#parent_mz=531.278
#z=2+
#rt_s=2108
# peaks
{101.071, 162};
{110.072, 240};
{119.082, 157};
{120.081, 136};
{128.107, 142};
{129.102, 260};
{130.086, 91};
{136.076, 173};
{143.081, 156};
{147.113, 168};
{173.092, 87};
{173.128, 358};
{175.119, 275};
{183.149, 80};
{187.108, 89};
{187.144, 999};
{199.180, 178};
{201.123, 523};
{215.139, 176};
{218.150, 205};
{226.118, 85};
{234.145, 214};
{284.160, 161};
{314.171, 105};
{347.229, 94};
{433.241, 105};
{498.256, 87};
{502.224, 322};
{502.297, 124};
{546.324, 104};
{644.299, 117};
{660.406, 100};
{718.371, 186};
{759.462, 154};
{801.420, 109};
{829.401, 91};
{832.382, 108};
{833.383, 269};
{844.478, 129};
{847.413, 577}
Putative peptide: TIETDEVVR
Conf.: confident, 99%
Mods: none; Formula: C44H76N12O18; Bond coverage: 4 of 8; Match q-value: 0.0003; Protein match: Ribosome biogenesis protein BOP1 homolog (CG5033, Q7K0Y1)
Identified fragments: 187.144 [a2], 847.413 [y7], 175.119 [y1], 718.371 [y6], 215.139 [b2], 502.297 [y4], 829.401 [y7-H2O]

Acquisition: Organism of origin: Drosophila melanogaster. Digestion of the proteins employed trypsin. Spectra were recorded on Q Exactive using HCD fragmentation.